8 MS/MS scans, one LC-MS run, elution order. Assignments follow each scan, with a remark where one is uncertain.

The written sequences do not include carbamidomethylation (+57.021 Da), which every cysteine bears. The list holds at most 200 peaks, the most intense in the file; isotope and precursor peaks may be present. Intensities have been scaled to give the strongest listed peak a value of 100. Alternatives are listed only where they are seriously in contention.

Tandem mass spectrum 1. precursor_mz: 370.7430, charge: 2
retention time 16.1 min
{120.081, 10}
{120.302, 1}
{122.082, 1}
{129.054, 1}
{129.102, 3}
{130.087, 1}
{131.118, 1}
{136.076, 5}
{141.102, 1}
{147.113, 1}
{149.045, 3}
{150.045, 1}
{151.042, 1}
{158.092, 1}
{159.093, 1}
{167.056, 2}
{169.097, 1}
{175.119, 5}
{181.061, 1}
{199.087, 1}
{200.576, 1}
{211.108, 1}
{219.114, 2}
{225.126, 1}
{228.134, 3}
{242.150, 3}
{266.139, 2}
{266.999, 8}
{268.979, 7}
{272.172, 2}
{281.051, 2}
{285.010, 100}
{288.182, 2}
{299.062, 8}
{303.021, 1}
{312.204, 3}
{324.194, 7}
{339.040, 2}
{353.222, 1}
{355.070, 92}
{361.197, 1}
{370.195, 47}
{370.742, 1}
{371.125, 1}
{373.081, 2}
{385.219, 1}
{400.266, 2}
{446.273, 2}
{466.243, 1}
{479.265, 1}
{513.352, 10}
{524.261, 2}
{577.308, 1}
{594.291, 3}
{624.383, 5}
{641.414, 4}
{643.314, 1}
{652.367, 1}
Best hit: VGALKPR (moderate, 80%)
Fragment assignments: 129.102 (a2), 158.092 (y1-NH3), 175.119 (y1), 228.134 (b3), 272.172 (y2), 370.742 (prec^2), 400.266 (y3), 513.352 (y4), 624.383 (y6-NH3), 641.414 (y6)

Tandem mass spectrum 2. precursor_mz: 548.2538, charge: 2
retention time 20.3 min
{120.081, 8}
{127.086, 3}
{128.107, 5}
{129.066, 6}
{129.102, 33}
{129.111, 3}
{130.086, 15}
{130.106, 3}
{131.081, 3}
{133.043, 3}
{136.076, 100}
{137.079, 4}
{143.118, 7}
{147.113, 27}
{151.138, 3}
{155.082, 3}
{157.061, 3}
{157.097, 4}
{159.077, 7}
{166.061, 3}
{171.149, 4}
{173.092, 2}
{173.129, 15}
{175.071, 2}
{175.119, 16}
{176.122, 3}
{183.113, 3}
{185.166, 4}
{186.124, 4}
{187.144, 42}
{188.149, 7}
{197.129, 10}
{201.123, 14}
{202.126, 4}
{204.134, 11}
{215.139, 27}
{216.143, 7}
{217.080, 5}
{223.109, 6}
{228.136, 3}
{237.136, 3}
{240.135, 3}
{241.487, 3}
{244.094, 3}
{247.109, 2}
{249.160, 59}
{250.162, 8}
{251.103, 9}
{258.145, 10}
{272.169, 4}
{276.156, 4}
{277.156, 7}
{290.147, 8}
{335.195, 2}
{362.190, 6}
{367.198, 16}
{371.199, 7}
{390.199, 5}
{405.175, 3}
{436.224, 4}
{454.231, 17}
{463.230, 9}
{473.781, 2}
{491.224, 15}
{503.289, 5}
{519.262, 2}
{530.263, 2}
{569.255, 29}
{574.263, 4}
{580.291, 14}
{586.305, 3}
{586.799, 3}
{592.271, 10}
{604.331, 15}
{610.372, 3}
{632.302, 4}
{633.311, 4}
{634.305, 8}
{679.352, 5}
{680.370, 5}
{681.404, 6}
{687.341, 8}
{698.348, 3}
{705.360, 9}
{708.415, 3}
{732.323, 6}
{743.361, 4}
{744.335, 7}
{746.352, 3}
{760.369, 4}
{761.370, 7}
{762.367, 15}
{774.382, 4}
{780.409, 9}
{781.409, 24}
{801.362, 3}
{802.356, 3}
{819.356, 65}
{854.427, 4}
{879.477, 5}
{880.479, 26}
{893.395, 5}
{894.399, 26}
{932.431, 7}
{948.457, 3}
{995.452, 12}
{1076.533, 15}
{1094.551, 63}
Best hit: YISYN(+0.98)SYGK (very high, 99%)
Modified residues: deamidation on N5
Matched intensity: 37%
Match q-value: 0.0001
Protein: Glutamyl aminopeptidase (ENPEP, Q07075)
Position in protein: 856-864
Fragment assignments: 129.102 (y1-H2O), 130.086 (y1-NH3), 130.106 (y1-H2O isotope), 136.076 (imm(Y)), 137.079 (imm(Y) isotope), 147.113 (y1), 186.124 (y2-H2O), 204.134 (y2), 249.160 (a2), 250.162 (a2 isotope), 277.156 (b2), 367.198 (y3), 436.224 (y4-H2O), 454.231 (y4), 569.255 (y5), 732.323 (y6), 819.356 (y7), 932.431 (y8)

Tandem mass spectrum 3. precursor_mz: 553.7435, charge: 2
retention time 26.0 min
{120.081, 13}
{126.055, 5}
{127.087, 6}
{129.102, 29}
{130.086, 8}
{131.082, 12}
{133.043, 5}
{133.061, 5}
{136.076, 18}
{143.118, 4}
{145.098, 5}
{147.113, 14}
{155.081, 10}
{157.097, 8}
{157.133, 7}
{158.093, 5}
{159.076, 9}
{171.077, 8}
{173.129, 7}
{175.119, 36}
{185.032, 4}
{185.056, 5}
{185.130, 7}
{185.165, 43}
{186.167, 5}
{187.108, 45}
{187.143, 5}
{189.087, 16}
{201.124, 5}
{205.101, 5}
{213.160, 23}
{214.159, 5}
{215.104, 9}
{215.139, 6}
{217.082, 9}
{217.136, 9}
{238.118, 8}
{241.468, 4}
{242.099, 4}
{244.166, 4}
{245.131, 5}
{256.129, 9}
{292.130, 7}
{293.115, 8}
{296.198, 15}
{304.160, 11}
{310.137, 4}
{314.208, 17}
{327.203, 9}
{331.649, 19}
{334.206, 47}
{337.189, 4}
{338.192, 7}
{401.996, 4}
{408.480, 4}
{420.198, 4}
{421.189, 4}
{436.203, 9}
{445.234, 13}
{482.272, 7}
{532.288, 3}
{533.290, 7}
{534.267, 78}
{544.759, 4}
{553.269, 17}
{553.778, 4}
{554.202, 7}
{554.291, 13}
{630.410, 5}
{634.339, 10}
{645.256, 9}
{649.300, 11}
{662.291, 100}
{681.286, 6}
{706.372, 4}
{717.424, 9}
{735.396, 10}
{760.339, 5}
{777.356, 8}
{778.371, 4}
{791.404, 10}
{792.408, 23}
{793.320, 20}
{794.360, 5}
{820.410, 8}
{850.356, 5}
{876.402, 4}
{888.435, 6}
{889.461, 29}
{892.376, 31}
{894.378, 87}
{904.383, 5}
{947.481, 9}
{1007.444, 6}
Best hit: DVDQN(+0.98)LMDR (very high, 98%)
Modified residues: deamidation on N5
Matched intensity: 19%
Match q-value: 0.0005
Protein: Laminin subunit gamma-1 (LAMC1, P11047)
Position in protein: 1094-1102
Fragment assignments: 158.093 (y1-NH3), 175.119 (y1), 187.108 (a2), 215.104 (b2), 421.189 (y3), 534.267 (y4), 649.300 (y5), 760.339 (y6-NH3), 777.356 (y6), 892.376 (y7)

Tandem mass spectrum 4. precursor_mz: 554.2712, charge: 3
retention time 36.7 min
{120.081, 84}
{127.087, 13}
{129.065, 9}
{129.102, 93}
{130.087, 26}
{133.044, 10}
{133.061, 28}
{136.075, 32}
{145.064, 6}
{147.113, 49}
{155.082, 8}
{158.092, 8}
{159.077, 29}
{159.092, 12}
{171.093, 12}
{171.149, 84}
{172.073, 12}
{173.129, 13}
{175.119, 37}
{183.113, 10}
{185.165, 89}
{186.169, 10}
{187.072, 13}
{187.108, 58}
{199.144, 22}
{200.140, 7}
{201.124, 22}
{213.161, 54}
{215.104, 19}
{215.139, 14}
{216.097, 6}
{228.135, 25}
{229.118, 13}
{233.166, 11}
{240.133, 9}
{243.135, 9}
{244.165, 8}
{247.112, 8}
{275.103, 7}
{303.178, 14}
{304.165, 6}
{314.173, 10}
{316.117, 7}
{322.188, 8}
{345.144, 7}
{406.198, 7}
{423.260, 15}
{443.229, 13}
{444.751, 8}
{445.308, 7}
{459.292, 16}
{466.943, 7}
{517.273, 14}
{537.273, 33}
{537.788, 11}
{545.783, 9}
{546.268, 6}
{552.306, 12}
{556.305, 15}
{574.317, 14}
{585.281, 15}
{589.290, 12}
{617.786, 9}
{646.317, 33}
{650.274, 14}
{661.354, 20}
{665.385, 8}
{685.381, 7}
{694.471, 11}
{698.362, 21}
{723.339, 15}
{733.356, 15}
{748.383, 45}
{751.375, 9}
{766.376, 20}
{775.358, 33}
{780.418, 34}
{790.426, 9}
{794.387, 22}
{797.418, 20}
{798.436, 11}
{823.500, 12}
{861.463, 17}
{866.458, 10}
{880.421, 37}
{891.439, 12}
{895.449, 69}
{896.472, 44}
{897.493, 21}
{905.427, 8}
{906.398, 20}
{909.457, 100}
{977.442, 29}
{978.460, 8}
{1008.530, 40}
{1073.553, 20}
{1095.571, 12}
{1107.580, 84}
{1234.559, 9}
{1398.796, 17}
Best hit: VQSQLQAMQ(+0.98)ENVER (high, 90%)
Modified residues: deamidation on Q9
Matched intensity: 11%
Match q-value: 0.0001
Protein: Laminin subunit alpha-5 (LAMA5, O15230)
Position in protein: 2646-2659
Fragment assignments: 158.092 (y1-NH3), 175.119 (y1), 200.140 (a2), 228.135 (b2), 304.165 (y2), 443.229 (b4), 517.273 (y4), 556.305 (b5), 646.317 (y5), 775.358 (y6), 906.398 (y7), 977.442 (y8)

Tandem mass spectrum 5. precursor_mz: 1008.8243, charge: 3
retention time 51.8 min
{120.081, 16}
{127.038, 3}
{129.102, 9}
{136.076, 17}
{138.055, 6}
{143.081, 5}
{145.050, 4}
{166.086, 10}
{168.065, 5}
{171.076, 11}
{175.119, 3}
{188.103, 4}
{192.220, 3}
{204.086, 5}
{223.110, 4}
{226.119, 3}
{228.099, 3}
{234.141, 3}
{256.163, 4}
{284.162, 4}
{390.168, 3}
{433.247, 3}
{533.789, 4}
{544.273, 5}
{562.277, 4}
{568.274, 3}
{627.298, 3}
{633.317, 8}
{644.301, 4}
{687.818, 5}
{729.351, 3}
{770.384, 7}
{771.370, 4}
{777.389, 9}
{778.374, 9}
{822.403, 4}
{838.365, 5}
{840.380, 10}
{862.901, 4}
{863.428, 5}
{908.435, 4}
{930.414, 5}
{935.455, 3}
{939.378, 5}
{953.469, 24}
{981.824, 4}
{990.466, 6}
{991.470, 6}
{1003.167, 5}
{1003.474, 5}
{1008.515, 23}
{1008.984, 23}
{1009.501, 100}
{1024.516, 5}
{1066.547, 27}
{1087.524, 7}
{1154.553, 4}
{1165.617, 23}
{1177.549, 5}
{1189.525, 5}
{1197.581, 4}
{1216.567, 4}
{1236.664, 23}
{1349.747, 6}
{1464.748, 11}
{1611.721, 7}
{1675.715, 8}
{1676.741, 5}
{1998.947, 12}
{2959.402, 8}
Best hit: DADLRPGDIIVAIN(+0.98)GESAEGM(+15.99)LHAEAQSK (very high, 98%)
Modified residues: deamidation on N14 and oxidation on M21
Matched intensity: 37%
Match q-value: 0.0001
Protein: PDZ and LIM domain protein 2 (PDLIM2, Q96JY6)
Position in protein: 40-68
Fragment assignments: 129.102 (y1-H2O), 234.141 (y2), 433.247 (y4), 533.789 (b10^2), 544.273 (y10^2), 562.277 (y5), 633.317 (y6), 644.301 (y12^2), 687.818 (y13^2), 770.384 (y7), 838.365 (y16^2), 840.380 (b8), 930.414 (y18^2), 935.455 (b9-H2O), 953.469 (b9), 1003.167 (prec-NH3^3), 1066.547 (b10), 1087.524 (y10), 1165.617 (b11), 1216.567 (y11), 1236.664 (b12), 1349.747 (b13), 1464.748 (b14), 1611.721 (y16-CH4SO), 1675.715 (y16)

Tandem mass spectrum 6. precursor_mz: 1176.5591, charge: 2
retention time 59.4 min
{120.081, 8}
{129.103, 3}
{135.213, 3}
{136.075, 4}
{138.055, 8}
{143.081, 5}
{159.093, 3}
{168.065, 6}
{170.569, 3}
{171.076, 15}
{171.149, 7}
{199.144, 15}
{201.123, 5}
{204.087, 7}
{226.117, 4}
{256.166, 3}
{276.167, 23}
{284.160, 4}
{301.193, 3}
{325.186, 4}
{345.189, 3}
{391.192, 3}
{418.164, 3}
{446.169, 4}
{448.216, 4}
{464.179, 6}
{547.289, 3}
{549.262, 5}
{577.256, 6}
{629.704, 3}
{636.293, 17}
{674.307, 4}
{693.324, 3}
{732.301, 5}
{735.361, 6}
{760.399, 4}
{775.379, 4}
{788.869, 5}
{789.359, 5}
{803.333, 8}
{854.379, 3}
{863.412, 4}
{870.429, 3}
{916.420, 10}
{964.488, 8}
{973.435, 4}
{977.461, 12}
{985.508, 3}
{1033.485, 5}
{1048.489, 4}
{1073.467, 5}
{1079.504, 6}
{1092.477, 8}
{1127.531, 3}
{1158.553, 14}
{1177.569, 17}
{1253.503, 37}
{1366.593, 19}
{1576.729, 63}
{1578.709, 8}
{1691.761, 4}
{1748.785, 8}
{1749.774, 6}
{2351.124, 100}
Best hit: VVISGFGDPLICDN(+0.98)QVSTGDTR with an M+1 precursor (high, 85%)
Modified residues: deamidation on N14
Matched intensity: 58%
Protein: Agrin (AGRN, O00468)
Position in protein: 92-113
Fragment assignments: 120.081 (imm(F)), 171.149 (a2), 199.144 (b2), 201.123 (internal-IS), 276.167 (y2), 391.192 (y3), 448.216 (y4), 549.262 (y5), 636.293 (y6), 735.361 (y7), 788.869 (y14^2), 863.412 (y8), 1253.503 (y11), 1366.593 (y12), 1576.729 (y14), 1691.761 (y15), 1748.785 (y16), 1749.774 (y16 isotope), 2351.124 (prec)

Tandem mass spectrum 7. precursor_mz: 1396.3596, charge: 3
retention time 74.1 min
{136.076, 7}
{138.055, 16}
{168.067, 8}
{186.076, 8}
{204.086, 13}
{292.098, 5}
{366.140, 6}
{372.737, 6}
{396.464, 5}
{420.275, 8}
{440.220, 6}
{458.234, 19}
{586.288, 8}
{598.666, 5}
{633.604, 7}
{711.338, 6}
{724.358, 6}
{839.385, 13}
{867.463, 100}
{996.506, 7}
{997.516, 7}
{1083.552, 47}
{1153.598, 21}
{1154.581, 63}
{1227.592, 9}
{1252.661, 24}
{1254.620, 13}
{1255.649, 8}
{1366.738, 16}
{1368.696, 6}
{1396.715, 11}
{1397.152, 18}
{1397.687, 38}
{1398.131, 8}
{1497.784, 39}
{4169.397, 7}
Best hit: YTLSYTAGPQGSPLSDPDVQITGNNIMLVASQ(+0.98)PALQGPER (low, 60%)
Fragment assignments: 136.076 (imm(Y)), 440.220 (y4-H2O), 458.234 (y4), 586.288 (y5), 711.338 (b6-H2O), 839.385 (b8-H2O), 867.463 (y8), 996.506 (y9), 997.516 (y9 isotope), 1083.552 (y10), 1154.581 (y11), 1366.738 (y13), 1497.784 (y14)

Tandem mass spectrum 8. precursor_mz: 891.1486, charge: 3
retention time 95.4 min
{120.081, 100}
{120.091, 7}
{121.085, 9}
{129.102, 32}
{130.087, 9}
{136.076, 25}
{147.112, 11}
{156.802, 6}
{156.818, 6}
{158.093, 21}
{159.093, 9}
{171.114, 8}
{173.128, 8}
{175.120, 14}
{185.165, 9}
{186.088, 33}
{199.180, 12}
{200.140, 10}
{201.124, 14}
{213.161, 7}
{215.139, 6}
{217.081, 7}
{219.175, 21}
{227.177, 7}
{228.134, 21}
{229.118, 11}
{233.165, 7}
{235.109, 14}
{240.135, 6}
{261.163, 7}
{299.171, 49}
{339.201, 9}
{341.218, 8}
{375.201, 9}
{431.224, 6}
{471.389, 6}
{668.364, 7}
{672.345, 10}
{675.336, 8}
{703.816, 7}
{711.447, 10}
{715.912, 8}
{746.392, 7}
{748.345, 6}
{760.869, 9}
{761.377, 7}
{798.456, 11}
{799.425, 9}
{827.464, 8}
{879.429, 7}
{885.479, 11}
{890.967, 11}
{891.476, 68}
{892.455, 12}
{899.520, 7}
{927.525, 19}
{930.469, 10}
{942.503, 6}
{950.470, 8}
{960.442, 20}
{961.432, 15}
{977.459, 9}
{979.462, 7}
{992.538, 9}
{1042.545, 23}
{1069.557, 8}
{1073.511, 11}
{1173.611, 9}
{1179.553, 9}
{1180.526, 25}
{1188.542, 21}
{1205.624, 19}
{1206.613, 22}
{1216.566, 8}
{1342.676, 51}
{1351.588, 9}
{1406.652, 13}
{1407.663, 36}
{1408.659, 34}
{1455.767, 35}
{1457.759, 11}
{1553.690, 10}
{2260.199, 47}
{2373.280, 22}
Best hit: none found

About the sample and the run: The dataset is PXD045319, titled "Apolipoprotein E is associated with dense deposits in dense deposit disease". The biological source of the sample is Homo sapiens. Experimental condition: material: laser-microdissected glomeruli (FFPE kidney biopsy). Proteolysis was carried out with trypsin.